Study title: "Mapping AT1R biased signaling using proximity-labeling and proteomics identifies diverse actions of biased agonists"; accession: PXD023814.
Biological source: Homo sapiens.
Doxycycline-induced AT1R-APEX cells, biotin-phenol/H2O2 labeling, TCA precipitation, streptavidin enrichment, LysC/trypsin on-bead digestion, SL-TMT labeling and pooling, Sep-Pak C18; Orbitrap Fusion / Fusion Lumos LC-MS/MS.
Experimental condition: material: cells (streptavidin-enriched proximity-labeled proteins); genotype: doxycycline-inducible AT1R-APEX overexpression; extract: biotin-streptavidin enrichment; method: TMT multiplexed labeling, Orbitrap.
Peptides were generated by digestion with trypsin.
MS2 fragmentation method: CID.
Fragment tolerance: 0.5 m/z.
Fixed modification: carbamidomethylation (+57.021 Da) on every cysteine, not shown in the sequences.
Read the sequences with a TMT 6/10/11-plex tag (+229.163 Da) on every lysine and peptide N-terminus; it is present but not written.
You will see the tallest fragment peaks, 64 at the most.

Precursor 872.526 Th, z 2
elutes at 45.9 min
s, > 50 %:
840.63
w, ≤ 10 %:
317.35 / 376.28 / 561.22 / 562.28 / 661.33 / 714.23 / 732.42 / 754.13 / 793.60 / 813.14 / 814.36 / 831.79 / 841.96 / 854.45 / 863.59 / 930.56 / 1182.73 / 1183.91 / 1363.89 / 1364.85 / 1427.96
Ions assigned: 376.28 is y1 +K; 562.28 is y3 +SV; 661.33 is y4 +V; 732.42 is y5 +A; 930.56 is y7 +VV; 1183.91 is y10 +PGV; 561.22 is b3 +SPM[Oxidation]; 1182.73 is b10; 863.59 is p-H2O++
Possible identities:
1) SPM[Oxidation]PGVVVAVSVK, probability 0.99
Modifications: oxidation on M3
Molecular formula: C73[13C]8H140N16[15N]2O21S
Intensity explained: 15%
Backbone bonds with an ion: 6 of 12
Protein's organism: Homo sapiens
Observed mass: 1743.037 Da